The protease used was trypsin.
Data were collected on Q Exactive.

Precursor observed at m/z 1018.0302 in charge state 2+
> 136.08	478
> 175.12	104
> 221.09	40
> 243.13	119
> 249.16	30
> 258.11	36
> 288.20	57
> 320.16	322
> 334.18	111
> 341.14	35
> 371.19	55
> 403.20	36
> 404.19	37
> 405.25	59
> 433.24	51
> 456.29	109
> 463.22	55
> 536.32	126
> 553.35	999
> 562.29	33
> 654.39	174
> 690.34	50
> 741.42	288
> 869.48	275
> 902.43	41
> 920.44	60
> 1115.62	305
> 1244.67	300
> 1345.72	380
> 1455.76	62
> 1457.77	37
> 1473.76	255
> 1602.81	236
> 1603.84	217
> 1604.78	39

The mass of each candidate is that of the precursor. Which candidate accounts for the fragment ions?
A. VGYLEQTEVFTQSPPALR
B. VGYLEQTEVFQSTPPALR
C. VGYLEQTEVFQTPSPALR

B, sequence VGYLEQTEVFQSTPPALR.

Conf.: 99%
What each peak is: 175.12 y1+, 288.20 y2+, 456.29 y4+, 553.35 y5+, 654.39 y6+, 741.42 y7+, 869.48 y8+, 1115.62 y10+, 1244.67 y11+, 1345.72 y12+, 1473.76 y13+, 1602.81 y14+, 320.16 b3+, 433.24 b4+, 562.29 b5+, 690.34 b6+, 920.44 b8+, 536.32 y5-NH3+, 1455.76 y13-H2O+, 902.43 b8-H2O+, 405.25 a4+, 221.09 internal GY, 243.13 internal LE, 258.11 internal EQ, 334.18 internal GYL, 371.19 internal LEQ, 463.22 internal GYLE, 136.08 imm. Y